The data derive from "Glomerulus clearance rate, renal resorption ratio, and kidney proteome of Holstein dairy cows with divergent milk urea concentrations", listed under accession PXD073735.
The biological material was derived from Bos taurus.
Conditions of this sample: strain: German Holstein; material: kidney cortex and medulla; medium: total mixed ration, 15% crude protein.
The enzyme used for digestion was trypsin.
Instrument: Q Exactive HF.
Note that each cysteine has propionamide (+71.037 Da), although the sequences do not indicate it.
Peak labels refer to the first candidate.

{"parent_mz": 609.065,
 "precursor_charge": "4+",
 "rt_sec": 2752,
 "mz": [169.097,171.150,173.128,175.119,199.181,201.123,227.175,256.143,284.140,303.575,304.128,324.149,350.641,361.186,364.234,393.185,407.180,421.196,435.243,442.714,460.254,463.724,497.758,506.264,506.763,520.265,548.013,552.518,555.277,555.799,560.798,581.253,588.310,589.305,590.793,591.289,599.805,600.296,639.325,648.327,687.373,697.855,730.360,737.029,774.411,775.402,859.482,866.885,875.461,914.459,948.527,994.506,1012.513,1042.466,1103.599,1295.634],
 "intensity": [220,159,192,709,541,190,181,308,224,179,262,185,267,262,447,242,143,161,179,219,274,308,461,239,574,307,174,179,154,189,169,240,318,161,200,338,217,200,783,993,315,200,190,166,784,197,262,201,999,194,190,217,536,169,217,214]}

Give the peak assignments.
175.119  y1+
361.186  y3+
460.254  y4+
588.310  y5+
687.373  y6+
774.411  y7+
875.461  y8+
1012.513  y9+
506.763  y9++
599.805  y10++
1295.634  y11+
648.327  y11++
697.855  y12++
552.518  y19++++
227.175  b2+
364.234  b3+
463.724  b8++
520.265  b9++
994.506  y9-H2O+
497.758  y9-H2O++
590.793  y10-H2O++
591.289  y10-NH3++
639.325  y11-H2O++
560.798  b10-H2O++
914.459  b16-H2O++
199.181  a2+
256.143  internal PW-CO
284.140  internal PW
421.196  internal PWH

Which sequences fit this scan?
1) LLHGM[Oxidation]KDDIVPWHTSVQVADR (confidence 99%)